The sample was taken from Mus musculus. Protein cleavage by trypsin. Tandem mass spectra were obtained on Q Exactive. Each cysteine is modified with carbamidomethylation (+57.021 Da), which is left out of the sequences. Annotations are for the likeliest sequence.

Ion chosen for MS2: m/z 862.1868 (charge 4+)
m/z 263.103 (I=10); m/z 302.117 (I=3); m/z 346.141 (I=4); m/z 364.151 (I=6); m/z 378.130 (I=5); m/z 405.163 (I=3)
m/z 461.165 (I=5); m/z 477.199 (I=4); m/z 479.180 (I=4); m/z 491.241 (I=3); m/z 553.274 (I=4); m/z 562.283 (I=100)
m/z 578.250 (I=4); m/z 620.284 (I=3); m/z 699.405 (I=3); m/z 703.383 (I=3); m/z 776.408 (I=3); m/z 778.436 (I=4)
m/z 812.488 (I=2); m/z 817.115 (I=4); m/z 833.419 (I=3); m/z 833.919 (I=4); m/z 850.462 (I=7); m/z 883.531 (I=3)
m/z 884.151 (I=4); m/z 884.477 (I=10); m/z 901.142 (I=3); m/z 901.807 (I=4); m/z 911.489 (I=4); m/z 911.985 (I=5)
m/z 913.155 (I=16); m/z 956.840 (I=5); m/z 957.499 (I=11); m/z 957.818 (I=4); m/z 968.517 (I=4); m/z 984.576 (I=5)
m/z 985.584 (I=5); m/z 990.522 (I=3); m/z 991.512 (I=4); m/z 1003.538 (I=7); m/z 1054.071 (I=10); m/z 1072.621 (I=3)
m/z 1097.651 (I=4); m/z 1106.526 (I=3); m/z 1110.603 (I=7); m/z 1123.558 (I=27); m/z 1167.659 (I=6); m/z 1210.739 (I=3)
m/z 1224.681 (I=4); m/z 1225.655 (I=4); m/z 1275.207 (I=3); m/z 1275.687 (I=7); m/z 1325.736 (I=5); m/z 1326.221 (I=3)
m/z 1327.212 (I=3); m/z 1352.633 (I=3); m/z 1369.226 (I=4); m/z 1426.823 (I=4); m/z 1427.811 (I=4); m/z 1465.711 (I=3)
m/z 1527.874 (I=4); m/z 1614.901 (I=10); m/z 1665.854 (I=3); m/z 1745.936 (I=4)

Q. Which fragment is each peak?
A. {"y4": 491.241, "y5 +E": 620.284, "y6 +K[Dimethyl]": 776.408, "y9 +PSY": 1123.558, "y9²⁺": 562.283, "y11 +ND": 1352.633, "y12 +I": 1465.711, "y14 +TV": 1665.854, "y14²⁺": 833.419, "y15²⁺ +K[Dimethyl]": 911.489, "y17²⁺ +AL": 1003.538, "y18²⁺ +T": 1054.071, "y19²⁺ +L": 1110.603, "y20³⁺ +L": 778.436, "y21²⁺ +D": 1224.681, "y22²⁺ +T": 1275.207, "y22³⁺": 850.462, "y23³⁺ +T": 884.151, "y24²⁺ +S": 1369.226, "y24³⁺": 913.155, "y25³⁺ +M": 956.840, "y26³⁺ +T": 990.522, "b4": 477.199, "b5 +T": 578.250, "y9-NH3": 1106.526, "y9-H2O²⁺": 553.274, "internal DF": 263.103, "internal FDT-H2O": 346.141, "internal FDT": 364.151, "internal DFD": 378.130, "internal STTD": 405.163, "internal DFDT": 479.180, "y14²⁺+i": 833.919, "y15²⁺+i": 911.985}

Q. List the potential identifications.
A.
#1 VDFDTMSTTDLLTALK[Dimethyl]TVINDPSYK[Dimethyl]ENAMR, strong